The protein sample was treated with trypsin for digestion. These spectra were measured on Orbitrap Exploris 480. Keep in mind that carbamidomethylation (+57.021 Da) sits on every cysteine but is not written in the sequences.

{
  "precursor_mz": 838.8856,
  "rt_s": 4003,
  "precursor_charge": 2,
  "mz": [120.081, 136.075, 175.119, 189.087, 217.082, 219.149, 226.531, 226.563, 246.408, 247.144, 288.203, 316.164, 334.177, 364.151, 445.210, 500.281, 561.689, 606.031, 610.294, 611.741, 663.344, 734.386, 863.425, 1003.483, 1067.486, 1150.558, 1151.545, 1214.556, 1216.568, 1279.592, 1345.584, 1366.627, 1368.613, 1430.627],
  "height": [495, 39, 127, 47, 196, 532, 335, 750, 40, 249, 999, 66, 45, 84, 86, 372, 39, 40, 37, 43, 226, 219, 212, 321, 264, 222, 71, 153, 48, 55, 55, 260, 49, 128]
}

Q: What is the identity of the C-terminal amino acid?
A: Arginine, R.

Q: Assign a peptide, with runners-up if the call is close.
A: FVSEFGM(+15.99)EAYPDIR, 99%

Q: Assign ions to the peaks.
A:
120.08 → immonium F
136.08 → immonium Y
175.12 → y1
189.09 → internal SE-CO
217.08 → internal SE
219.15 → a2
247.14 → b2
288.20 → y2
316.16 → b3-H2O
334.18 → b3
364.15 → internal SEF
445.21 → b4-H2O
500.28 → y4
610.29 → b5
663.34 → y5
734.39 → y6
863.43 → y7
1003.48 → y9-CH4SO
1067.49 → y9
1150.56 → y10-CH4SO
1214.56 → y10
1279.59 → y11-CH4SO
1366.63 → y12-CH4SO
1430.63 → y12

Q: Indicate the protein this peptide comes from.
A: Beta-mannosidase B (DAEQUDRAFT_704925, A0A165SV10, Daedalea quercina), residues 529 to 542; number of other genes with the same peptide: 1.

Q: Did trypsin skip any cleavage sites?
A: None present.

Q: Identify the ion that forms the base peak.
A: The ion y2 accounts for m/z 288.203: the last 2 residues (IR), charge 1+.